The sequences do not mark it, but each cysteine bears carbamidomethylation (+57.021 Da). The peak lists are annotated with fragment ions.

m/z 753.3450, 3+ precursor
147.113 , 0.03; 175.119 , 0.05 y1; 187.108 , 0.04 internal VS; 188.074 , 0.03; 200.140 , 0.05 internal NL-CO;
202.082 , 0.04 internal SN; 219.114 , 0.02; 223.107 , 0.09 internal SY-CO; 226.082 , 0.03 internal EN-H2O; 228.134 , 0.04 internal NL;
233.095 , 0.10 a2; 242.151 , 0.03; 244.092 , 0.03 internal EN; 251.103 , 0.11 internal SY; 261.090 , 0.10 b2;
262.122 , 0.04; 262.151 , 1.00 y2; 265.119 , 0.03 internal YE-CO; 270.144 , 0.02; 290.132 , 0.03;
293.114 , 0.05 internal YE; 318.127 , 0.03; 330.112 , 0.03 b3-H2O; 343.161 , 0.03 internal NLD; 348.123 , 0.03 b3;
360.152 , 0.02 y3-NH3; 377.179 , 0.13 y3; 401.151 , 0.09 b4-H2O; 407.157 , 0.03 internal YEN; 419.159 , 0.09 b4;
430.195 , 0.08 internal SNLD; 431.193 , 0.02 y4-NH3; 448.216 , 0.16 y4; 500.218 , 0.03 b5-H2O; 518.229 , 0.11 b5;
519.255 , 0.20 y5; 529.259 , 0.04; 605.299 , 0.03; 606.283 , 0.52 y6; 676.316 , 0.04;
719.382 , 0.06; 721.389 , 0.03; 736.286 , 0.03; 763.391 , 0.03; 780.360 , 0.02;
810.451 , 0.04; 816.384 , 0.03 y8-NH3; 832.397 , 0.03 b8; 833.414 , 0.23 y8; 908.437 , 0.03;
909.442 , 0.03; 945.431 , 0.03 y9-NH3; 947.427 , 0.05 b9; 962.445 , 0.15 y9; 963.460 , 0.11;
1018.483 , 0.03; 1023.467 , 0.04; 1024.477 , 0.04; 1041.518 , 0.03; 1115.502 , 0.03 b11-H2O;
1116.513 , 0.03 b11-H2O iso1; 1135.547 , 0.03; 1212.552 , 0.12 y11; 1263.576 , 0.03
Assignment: MESAVSNLDVSYENLSAAN(+0.98)SR
Confidence: confident, 99%
Modifications: deamidation on N19
Elemental formula: C92H148N26O38S
Monoisotopic mass: 2257.0169 Da
Mass error: -1.6 ppm
Intensity explained: 81%
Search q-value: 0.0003

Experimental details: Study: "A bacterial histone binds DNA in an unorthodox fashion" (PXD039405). Conditions of this sample: organism: Bdellovibrio bacteriovorus; material: cells; extract: whole cell extract; method: Q Exactive, HCD, 120 min gradient. Digested with trypsin. The fragmentation method was HCD.